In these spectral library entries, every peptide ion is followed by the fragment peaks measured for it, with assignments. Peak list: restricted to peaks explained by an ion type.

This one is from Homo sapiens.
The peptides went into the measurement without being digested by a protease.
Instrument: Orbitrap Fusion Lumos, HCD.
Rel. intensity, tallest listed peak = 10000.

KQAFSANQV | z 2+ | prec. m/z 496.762
-----
118.086 : 2591 y1
120.081 : 3461 immonium F
228.133 : 2795 y2-H2O
229.118 : 4452 y2-NH3
239.149 : 2464 b2-H2O
240.134 : 2396 b2-NH3
246.144 : 1828 y2
308.165 : 2258 b6-H2O^2
328.198 : 2881 b3
343.161 : 2490 y3-NH3
374.192 : 2231 b7^2
475.265 : 2670 b4
544.287 : 2734 b5-H2O
562.299 : 5890 b5
615.324 : 2451 b6-H2O
633.336 : 10000 b6
730.351 : 3100 b7-NH3
747.379 : 5678 b7
858.411 : 2156 b8-NH3
875.435 : 3535 b8
-----
Match probability: 99%

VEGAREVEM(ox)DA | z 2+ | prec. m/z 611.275
-----
187.071 : 1024 y2-H2O
201.123 : 7422 a2
205.082 : 4089 y2
229.118 : 6064 b2
263.069 : 1494 M(ox)D internal
286.139 : 740 b3
352.118 : 1956 y3
357.176 : 1162 b4
435.719 : 812 b8^2
513.278 : 875 b5
566.752 : 998 b10^2
579.276 : 3784 precursor-CH4SO^2
642.321 : 2396 b6
713.395 : 1831 a7
741.391 : 5034 b7
842.438 : 1362 a8
870.432 : 9155 b8
918.399 : 826 y8-H2O
929.434 : 4766 y9-CH4SO
953.469 : 1919 b9-CH4SO
975.421 : 1033 y9-H2O
993.431 : 10000 y9
1017.469 : 3308 b9
1058.475 : 919 y10-CH4SO
1122.471 : 2971 y10
-----
Match probability: 99%

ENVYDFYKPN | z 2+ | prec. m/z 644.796
-----
120.081 : 3065 immonium F
136.076 : 9541 immonium Y
216.098 : 1663 a2
226.082 : 5456 b2-H2O
230.113 : 6795 y2
244.093 : 10000 b2
325.151 : 3355 b3-H2O
343.161 : 2503 b3
358.208 : 3943 y3
378.168 : 1522 VYD internal
426.166 : 6605 YDF internal
521.272 : 2279 y4
589.229 : 1278 YDFY internal
668.339 : 3342 y5
783.365 : 4773 y6
946.429 : 3358 y7
1045.503 : 1306 y8
-----
Match probability: 99%

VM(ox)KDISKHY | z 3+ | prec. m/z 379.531
-----
110.071 : 9531 immonium H
136.076 : 9943 immonium Y
182.081 : 3755 y1
183.113 : 2742 b2-CH4SO
247.111 : 1219 b2
319.140 : 10000 y2
391.165 : 1751 M(ox)KD internal
426.234 : 1790 b4-CH4SO
445.739 : 2378 y7^2
447.235 : 1356 y3
487.258 : 4271 y8-CH4SO^2
490.232 : 1185 b4
519.258 : 2394 y8^2
534.267 : 4059 y4
647.350 : 1397 y5
762.377 : 4766 y6
-----
Match probability: 99%